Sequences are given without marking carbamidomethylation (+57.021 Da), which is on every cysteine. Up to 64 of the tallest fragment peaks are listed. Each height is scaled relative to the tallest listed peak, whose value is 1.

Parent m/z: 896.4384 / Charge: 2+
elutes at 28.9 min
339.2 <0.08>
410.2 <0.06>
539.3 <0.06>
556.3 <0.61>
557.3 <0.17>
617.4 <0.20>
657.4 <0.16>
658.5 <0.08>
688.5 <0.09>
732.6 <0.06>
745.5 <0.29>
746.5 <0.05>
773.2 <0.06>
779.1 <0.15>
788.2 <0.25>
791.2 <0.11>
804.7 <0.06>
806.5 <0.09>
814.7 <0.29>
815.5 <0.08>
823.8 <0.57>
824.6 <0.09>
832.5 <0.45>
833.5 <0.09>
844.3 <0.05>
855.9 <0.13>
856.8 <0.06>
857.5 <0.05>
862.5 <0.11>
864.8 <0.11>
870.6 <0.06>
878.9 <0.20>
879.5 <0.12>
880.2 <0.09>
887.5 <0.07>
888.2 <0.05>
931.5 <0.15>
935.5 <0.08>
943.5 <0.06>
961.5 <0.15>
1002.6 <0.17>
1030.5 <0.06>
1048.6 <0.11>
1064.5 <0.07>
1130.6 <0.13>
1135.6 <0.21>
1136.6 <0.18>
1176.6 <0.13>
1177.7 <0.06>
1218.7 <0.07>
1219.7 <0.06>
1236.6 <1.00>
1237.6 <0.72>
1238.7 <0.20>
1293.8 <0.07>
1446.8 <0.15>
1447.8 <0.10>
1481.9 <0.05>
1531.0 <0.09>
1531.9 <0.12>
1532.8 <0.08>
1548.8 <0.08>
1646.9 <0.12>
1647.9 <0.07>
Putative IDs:
  AINRM(+15.99)GFEEATPIQAQ [firm, 99%]
Modified residues: oxidation on M5
Explained intensity: 47%
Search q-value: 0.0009
Protein: DEAD-box ATP-dependent RNA helicase CshA (cshA, P96614)
Measured neutral mass: 1790.862 Da
Order not shown by the fragments: A1-F7, P12-I13
Explained peaks:
- b_11+, 1236.6
- b_11+ M+1, 1237.6
- y_5+, 556.3
- b_15++, 823.8
- b_14++, 788.2
- b_10+, 1135.6
- b_10+ M+1, 1136.6
- y_5+ M+1, 557.3
- y_6+, 657.4
- b_13+, 1446.8
- b_13+ M+1, 1447.8
- b_7+, 806.5
- b_8+, 935.5
- y_6+ M+1, 658.5
- p-H2O++, 887.5
- b_9+, 1064.5
- b_11-H2O+, 1218.7
- y_5-NH3+, 539.3

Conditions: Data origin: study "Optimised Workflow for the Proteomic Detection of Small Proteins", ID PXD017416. Organism(s): Bacillus subtilis subsp. subtilis str. 168. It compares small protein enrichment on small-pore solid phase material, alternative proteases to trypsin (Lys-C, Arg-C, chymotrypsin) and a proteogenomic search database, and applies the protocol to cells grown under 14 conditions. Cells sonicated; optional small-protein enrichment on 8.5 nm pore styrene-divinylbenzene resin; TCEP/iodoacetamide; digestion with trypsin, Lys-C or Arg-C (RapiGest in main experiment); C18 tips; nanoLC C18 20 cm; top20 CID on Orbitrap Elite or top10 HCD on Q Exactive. Experimental condition: strain: 168 trp+; material: cells (intracellular proteins); extract: Lys-C digest; method: LTQ Orbitrap Elite, CID. Enzyme: trypsin. Fragmentation mode: CID. Fragment tolerance: 0.5 m/z.